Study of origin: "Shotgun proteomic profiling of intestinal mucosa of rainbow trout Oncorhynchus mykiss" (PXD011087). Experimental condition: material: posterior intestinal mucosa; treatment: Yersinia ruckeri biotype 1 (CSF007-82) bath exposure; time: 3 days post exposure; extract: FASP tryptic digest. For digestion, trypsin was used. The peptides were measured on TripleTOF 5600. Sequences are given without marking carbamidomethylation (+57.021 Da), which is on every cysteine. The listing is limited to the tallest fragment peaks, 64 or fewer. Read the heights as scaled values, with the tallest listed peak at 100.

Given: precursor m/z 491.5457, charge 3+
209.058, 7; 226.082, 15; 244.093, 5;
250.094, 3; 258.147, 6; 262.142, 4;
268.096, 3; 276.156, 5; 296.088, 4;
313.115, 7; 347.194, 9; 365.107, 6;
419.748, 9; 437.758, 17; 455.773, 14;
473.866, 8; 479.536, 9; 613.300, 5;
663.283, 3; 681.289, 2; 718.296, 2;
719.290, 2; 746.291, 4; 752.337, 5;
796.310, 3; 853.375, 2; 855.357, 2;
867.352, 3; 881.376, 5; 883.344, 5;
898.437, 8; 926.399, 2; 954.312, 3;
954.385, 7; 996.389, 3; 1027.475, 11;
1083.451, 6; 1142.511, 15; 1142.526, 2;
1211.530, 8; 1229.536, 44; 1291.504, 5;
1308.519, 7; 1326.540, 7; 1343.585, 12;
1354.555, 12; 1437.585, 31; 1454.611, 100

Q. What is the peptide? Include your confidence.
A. ENSDEEREHAEK
Probability: 99%
Competing matches: none

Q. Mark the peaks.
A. 226.08 -> b2-H2O, 244.09 -> b2, 258.15 -> y2-H2O, 276.16 -> y2, 313.12 -> b3-H2O, 347.19 -> y3, 613.30 -> y5, 663.28 -> y11-H2O(2+), 898.44 -> y7, 1027.48 -> y8, 1142.51 -> y9, 1211.53 -> y10-H2O, 1229.54 -> y10, 1308.52 -> b11-H2O, 1326.54 -> b11, 1343.59 -> y11